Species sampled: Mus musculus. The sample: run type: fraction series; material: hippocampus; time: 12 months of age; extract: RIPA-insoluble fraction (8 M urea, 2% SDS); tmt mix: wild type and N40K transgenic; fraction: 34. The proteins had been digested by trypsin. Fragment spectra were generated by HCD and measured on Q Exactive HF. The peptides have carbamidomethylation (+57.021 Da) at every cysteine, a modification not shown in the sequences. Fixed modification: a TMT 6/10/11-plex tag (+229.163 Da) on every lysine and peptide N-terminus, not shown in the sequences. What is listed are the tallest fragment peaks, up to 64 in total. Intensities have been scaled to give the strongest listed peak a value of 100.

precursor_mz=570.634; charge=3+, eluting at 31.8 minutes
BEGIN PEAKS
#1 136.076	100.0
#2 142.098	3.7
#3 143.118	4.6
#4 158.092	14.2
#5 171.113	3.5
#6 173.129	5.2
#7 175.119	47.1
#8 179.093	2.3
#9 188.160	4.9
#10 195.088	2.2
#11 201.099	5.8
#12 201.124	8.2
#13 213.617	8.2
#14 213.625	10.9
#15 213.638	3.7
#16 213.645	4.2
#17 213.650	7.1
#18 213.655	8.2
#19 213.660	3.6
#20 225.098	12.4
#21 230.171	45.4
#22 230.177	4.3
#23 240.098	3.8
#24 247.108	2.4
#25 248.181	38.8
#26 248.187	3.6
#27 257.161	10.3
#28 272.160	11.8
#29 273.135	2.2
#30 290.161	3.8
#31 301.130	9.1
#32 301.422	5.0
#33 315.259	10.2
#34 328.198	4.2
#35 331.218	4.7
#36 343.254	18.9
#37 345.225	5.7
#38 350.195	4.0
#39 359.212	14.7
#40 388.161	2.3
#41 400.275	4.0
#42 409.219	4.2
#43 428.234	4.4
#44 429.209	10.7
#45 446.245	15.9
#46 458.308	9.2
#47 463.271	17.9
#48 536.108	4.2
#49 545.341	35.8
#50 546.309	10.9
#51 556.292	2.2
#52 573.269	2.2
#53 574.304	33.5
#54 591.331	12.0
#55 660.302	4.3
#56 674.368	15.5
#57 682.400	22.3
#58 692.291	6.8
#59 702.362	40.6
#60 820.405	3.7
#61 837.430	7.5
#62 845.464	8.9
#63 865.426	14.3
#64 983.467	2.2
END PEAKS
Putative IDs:
- ESQQYYHSLAVR (prob. 99%)
PTMs: only the fixed ones
Matched intensity: 70%
Taxon: Mus musculus
Measured neutral mass: 1708.880 Da
Order not fixed by the main ion series: A10-V11
Peak identities: y1 = 175.119; y3 = 345.225; y4 = 458.308; y5 = 545.341; y6 = 682.400; y7 = 845.464; b1 = 359.212; b2 = 446.245; b3 = 574.304; b4 = 702.362; b5 = 865.426; y1-NH3 = 158.092; y2-NH3 = 257.161; y3-NH3 = 328.198; b2-H2O = 428.234; b3-H2O = 556.292; a1 = 331.218; a3 = 546.309; a4 = 674.368; a5 = 837.430; internal-AV-CO = 143.118; internal-AV = 171.113; internal-SL-CO = 173.129; internal-SL = 201.124; internal-HS = 225.098; internal-SLA = 272.160; internal-YH-CO = 273.135; internal-YH = 301.130; internal-YHS = 388.161; internal-HSLA = 409.219; immonium Y = 136.076; intact tag = 230.171